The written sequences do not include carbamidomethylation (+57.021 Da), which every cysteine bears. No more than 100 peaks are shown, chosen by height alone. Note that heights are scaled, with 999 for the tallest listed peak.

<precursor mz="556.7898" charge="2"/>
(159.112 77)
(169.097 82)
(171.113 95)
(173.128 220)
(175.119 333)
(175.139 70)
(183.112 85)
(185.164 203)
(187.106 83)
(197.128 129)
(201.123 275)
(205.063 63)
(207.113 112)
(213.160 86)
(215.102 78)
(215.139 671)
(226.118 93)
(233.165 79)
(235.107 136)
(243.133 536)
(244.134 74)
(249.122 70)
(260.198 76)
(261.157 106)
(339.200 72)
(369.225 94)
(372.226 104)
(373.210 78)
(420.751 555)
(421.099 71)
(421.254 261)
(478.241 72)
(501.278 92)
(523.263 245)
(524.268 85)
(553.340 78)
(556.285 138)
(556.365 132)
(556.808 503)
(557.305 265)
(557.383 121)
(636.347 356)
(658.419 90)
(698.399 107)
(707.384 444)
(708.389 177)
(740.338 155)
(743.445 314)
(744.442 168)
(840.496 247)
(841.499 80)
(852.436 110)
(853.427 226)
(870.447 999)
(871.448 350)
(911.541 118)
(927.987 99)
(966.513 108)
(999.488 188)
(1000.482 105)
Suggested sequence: LEYAINYAR (99%)
PTMs: none; Calculated mass: 1111.5662 Da; Mass error: -1.0 ppm; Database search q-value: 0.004; Organism: Aquifex aeolicus; Observed mass: 1111.565 Da; Cleavage: one end was not made by the enzyme
Fragment assignments: y1 175.119 | internal YA-CO 207.113 | a2 215.139 | internal YA 235.107 | b2 243.133 | b2 M+1 244.134 | y4 523.263 | y4 M+1 524.268 | y5 636.347 | y6 707.384 | y6 M+1 708.389 | y7-NH3 853.427 | y7 870.447 | y7 M+1 871.448 | y8 999.488

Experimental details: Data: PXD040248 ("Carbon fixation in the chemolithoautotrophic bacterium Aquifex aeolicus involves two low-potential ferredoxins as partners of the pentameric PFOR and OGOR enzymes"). Sample source (organism): Aquifex aeolicus. Sample conditions: strain: VF5; material: cells; medium: SME mineral medium with thiosulfate under H2/CO2; time: late exponential phase; extract: total protein extract (5% SDS), S-Trap digestion. Digestion: trypsin. Fragmentation was carried out by HCD, with Q Exactive as the instrument.